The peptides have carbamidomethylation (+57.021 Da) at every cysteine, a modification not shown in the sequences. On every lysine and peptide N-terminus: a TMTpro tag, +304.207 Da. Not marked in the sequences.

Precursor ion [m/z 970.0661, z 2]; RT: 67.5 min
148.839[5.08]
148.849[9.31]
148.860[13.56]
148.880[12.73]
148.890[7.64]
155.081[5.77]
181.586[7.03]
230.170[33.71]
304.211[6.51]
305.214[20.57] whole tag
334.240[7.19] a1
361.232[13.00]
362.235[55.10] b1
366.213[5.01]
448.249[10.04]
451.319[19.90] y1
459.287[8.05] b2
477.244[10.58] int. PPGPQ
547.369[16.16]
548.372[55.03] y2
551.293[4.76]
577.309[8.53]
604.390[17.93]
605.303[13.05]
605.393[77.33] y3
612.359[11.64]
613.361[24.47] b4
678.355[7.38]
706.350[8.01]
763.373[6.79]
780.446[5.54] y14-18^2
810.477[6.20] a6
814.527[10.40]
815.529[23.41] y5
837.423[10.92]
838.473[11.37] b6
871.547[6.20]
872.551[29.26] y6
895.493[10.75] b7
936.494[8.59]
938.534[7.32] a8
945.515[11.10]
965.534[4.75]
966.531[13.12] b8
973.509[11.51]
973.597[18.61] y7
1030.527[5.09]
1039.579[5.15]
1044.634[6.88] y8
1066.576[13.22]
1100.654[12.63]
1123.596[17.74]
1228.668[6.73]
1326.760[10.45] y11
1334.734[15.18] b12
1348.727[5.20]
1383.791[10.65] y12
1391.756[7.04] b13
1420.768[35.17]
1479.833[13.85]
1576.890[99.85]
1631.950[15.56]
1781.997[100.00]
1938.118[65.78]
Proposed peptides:
1. GPPGPQGATGPLGPK	0.99
Formula: C75[13C]14H145N19[15N]4O24
Calculated monoisotopic mass: 1938.1184 Da
Matched intensity: 40%
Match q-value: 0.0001
From protein: Collagen alpha-1(II) chain (Col2a1, P28481)
Residues: 438-452
Taxon: Mus musculus
Residues the ladder does not order: P5-Q6, P11-L12

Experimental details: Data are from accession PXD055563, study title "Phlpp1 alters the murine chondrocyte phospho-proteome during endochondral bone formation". The biological source of the sample is Mus musculus. Experimental condition: material: chondrocytes; extract: total protein (unenriched); fraction: 10. The proteins were cleaved with trypsin. Acquisition instrument: Orbitrap Fusion Lumos.